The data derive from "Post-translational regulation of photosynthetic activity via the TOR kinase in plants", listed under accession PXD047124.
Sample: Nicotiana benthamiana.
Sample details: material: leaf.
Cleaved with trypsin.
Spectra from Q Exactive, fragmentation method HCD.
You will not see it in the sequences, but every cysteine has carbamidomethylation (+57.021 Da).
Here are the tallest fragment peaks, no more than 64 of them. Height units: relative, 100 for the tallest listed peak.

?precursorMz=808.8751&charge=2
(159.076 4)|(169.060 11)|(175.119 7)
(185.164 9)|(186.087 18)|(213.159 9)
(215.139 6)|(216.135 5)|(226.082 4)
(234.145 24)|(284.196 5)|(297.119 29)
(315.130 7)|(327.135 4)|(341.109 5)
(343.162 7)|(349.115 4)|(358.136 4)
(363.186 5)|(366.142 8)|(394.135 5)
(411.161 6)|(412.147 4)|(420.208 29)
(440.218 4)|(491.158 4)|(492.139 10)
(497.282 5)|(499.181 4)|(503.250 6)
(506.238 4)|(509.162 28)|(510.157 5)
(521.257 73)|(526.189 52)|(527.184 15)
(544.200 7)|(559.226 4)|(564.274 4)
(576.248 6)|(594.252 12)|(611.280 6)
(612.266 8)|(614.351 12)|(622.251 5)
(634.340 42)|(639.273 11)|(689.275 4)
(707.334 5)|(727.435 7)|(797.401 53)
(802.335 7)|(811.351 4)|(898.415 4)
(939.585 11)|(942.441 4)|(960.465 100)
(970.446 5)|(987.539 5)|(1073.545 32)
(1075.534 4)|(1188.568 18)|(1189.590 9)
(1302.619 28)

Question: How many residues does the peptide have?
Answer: 14 residues.

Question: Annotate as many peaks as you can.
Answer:
159.08 → a2
169.06 → b2-H2O
186.09 → int(GQ)
215.14 → int(IT)
216.14 → y2-H2O
234.15 → y2
297.12 → b3-H2O
315.13 → b3
327.14 → int(YY)
343.16 → int(NDI)
358.14 → int(QND)
363.19 → y3
411.16 → b4-H2O
412.15 → b4-NH3
420.21 → y4
440.22 → int(IYY)
503.25 → y5-H2O
521.26 → y5
526.19 → b5-H2O
544.20 → b5
634.34 → y6
639.27 → b6-H2O
707.33 → y12-NH3++
797.40 → y7
802.34 → b7-H2O
960.47 → y8
1073.55 → y9
1188.57 → y10
1302.62 → y11

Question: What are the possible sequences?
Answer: EGQNDIYYITGESK, probability 99%